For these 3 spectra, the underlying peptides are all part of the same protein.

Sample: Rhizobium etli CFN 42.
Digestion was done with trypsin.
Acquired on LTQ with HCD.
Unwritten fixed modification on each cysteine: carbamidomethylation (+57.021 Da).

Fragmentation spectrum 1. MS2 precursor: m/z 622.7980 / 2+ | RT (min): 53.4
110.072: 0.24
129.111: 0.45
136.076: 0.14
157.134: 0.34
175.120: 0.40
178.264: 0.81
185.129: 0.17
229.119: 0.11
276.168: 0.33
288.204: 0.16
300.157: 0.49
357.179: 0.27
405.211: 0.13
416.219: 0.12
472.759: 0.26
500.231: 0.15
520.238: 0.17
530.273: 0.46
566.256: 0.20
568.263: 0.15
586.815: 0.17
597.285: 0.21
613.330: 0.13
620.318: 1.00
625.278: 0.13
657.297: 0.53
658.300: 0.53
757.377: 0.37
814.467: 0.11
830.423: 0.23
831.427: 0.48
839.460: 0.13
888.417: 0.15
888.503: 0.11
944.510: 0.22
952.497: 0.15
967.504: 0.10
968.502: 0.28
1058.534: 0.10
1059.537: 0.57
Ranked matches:
  IDQMHPFNSR, probability 99%
Ion assignments: 620.318: y5+ | 175.120: y1+ | 757.377: y6+ | 357.179: b3+ | 110.072: Imm-H | 597.285: a5+ | 566.256: y9++ | 888.417: y7+ | 500.231: y8-NH3++ | 625.278: b5+ | 229.119: b2+

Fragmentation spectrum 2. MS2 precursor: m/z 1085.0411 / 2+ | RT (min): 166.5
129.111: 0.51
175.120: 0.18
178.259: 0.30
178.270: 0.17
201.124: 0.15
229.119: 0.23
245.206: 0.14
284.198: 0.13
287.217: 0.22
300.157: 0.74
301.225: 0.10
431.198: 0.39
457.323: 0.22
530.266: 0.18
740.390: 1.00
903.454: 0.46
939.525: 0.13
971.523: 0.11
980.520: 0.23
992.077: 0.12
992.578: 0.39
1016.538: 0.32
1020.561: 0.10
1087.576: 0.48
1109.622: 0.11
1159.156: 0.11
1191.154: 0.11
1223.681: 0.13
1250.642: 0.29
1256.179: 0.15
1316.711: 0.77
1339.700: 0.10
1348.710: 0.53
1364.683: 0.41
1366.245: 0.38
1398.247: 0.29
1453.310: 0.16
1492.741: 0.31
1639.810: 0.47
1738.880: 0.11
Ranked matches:
  DIAMVFQNYALYPHMTVR, probability 99%
Ion assignments: 740.390: y6+ | 300.157: b3+ | 1087.576: y9+ | 1639.810: y13+ | 903.454: y7+ | 1364.683: y11+ | 431.198: b4+ | 1016.538: y8+ | 1492.741: y12+ | 1250.642: y10+ | 229.119: b2+ | 530.266: b5+ | 175.120: y1+ | 201.124: a2+ | 1738.880: y14+

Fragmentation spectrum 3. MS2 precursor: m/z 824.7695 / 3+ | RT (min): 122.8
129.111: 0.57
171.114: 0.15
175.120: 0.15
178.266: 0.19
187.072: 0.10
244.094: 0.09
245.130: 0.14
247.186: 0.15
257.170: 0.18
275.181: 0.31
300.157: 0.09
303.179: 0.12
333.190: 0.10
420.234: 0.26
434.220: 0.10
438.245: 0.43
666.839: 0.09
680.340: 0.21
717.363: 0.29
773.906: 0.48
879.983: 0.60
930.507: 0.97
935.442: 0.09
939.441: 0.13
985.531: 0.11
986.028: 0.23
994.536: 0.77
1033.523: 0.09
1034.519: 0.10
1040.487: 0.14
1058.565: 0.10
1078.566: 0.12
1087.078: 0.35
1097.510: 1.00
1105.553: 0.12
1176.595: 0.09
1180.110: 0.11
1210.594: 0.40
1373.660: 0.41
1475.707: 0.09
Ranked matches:
  LGEGQQTIVLTVQGRPDFAESAR, probability 99%
Ion assignments: 930.507: y17++ | 994.536: y18++ | 879.983: y16++ | 773.906: y14++ | 1087.078: y20++ | 717.363: y13++ | 986.028: y18-NH3++ | 680.340: y6+ | 175.120: y1+ | 171.114: b2+ | 1105.553: y10+ | 1078.566: y20-NH3++ | 1180.110: y22++ | 985.531: y18-H2O++ | 1058.565: y19++ | 333.190: y3+ | 187.072: GE internal | 244.094: GEG internal | 300.157: b3+ | 666.839: y12++

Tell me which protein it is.
sn-glycerol-3-phosphate import ATP-binding protein UgpC 3 (ugpC3, Q2K1C8).

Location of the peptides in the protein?
DIAMVFQNYALYPHMTVR (76-93), LGEGQQTIVLTVQGRPDFAESAR (304-326), IDQMHPFNSR (333-342).

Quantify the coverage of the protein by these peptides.
51 out of 348 residues (15%).